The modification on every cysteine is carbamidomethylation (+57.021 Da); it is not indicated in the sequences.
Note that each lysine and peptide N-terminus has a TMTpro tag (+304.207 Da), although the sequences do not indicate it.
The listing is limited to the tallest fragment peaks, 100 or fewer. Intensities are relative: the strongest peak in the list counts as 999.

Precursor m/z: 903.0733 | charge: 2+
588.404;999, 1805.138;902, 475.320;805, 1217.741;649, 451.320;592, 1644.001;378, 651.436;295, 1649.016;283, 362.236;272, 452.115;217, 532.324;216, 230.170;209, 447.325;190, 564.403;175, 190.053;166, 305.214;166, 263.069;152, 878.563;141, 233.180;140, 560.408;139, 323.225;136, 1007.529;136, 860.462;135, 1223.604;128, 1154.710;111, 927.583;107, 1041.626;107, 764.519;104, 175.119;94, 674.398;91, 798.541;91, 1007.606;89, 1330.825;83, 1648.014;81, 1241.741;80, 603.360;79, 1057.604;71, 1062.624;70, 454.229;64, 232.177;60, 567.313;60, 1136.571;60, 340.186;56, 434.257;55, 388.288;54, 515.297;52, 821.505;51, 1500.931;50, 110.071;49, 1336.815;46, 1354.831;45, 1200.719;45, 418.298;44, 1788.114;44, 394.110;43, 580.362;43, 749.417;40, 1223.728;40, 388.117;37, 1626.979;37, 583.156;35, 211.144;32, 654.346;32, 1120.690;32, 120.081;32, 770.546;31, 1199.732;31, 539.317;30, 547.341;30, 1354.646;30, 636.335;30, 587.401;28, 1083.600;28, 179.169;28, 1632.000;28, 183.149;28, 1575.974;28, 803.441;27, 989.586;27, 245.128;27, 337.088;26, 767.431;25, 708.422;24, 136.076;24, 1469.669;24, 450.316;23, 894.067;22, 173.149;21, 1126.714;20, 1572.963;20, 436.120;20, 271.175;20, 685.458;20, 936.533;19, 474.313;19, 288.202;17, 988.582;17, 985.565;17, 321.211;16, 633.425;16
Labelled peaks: 451.32 [y1+], 564.40 [y2+], 651.44 [y3+], 764.52 [y4+], 878.56 [y5+], 1007.61 [y6+], 1120.69 [y7+], 1217.74 [y8+], 1330.83 [y9+], 362.24 [b1+], 475.32 [b2+], 588.40 [b3+], 685.46 [b4+], 798.54 [b5+], 927.58 [b6+], 1041.63 [b7+], 1154.71 [b8+], 1241.74 [b9+], 1354.83 [b10+], 633.43 [y3-H2O+], 989.59 [y6-H2O+], 1199.73 [y8-H2O+], 1200.72 [y8-NH3+], 1223.73 [b9-H2O+], 1336.82 [b10-H2O+], 447.33 [a2+], 560.41 [a3+], 770.55 [a5+], 1126.71 [a8+], 894.07 [parent-H2O++], 1805.14 [parent+], 183.15 [internal IP-CO], 211.14 [internal IP], 340.19 [internal PLE], 454.23 [internal PLEN], 567.31 [internal PLENL], 654.35 [internal PLENLS], 305.21 [tag ion]
Proposed peptide: GIIPLENLSIK, probability 99%
Modified residues: only the fixed ones
Chemical formula: C71[13C]14H147N15[15N]4O22
Theoretical neutral mass: 1804.1319 Da
Share of listed intensity explained: 62%
Protein match: Cytohesin-3 (CYTH3, A0A9F2Q3S1)
Protein's organism: Python bivittatus
Order not fixed by the main ion series: none

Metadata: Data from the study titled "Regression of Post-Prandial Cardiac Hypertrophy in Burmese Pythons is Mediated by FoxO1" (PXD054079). In terms of species, the sample is from Python bivittatus. The study asks how post-prandial cardiac hypertrophy in Burmese pythons regresses during fasting after a meal. Python ventricular tissue from several feeding timepoints (2 pythons per timepoint, 2 preparations per ventricle) was profiled by TMT-based proteomics alongside transcriptomics, and FoxO1 function was tested in cultured cardiomyocytes treated with post-fed python plasma. The sample: material: heart ventricle tissue; mixed: pooled feeding timepoints (TMT multiplex). The protease here was trypsin. The mass spectrometer used for acquisition was Q Exactive HF-X. Peaks come from MaxQuant's processed lists, in which most multiply charged fragments are given as 1+.